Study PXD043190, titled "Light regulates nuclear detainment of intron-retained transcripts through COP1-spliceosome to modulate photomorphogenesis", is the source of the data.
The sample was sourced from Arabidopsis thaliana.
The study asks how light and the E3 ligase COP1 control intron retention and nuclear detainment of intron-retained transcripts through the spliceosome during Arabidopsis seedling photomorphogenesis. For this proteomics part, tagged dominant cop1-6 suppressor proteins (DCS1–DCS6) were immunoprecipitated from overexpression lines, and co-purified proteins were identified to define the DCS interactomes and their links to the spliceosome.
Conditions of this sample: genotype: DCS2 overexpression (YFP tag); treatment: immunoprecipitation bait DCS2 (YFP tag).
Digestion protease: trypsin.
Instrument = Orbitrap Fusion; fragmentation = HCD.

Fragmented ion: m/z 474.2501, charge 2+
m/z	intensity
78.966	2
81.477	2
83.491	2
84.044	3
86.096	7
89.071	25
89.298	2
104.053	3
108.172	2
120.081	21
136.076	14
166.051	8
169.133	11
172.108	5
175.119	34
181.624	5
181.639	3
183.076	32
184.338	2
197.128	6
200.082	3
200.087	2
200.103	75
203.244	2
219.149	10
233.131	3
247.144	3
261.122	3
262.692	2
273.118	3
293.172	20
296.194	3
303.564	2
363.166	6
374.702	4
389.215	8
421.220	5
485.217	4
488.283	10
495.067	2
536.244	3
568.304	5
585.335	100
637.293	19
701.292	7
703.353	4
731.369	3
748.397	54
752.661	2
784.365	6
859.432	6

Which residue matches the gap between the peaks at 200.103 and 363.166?
Gap of 163.063 observed, consistent with residue mass 163.063 for tyrosine (Y).

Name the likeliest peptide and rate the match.
AQYPVVDR - 99%

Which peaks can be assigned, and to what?
84.044 is imm Q-NH3 | 136.076 is imm Y | 169.133 is int(PV-CO) | 172.108 is a2 | 175.119 is y1 | 183.076 is b2-NH3 | 197.128 is int(PV) | 200.103 is b2 | 233.131 is int(YP-CO) | 261.122 is int(YP) | 273.118 is y2-NH3 | 293.172 is y5(2+) | 296.194 is int(PVV) | 363.166 is b3 | 374.702 is y6(2+) | 389.215 is y3 | 488.283 is y4 | 568.304 is y5-NH3 | 585.335 is y5 | 731.369 is y6-NH3 | 748.397 is y6 | 859.432 is y7-NH3